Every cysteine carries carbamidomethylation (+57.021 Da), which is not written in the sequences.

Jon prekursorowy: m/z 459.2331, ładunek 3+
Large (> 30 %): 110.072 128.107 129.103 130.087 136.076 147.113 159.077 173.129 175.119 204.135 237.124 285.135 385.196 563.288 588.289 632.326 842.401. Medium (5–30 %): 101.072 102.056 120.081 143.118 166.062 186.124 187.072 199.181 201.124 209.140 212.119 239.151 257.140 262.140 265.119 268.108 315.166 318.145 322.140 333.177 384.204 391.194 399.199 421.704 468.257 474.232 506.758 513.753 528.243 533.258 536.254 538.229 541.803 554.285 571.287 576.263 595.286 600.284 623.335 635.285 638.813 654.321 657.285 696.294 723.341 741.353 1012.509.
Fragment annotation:
147.113,y1
262.140,y2
399.199,y3
528.243,y4
657.285,y5
842.401,y7
421.704,y7^2
1012.509,y9
506.758,y9^2
588.289,y10^2
638.813,y11^2
201.124,b2
129.103,y1-18
130.087,y1-17
173.129,a2
315.166,internal GKE
322.140,internal TYG
102.056,imm. E
110.072,imm. H
136.076,imm. Y
Match: VTYGIGKEEHDK
P(correct): 99%
Precursor error: -0.3 ppm; Backbone bonds with an ion: 9 of 11; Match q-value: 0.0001; Protein: DNA-(apurinic or apyrimidinic site) endonuclease (APEX1, A0A671VI81)
Likely also present: DAVRPDSPM[+15.9949]TDR (3+), giving y1 175.119, b2 187.072, y3 391.194, y4 538.229, y5 635.285, b6 654.321, b7 741.353

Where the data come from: The specimen is from Sparus aurata. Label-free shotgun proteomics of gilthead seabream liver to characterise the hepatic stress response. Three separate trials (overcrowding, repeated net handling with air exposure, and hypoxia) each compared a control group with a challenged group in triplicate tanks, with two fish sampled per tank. Sample details: material: liver; trial: overcrowding; time: 54 days. Proteins were cut into peptides with trypsin. What were the spectra measured on? Q Exactive.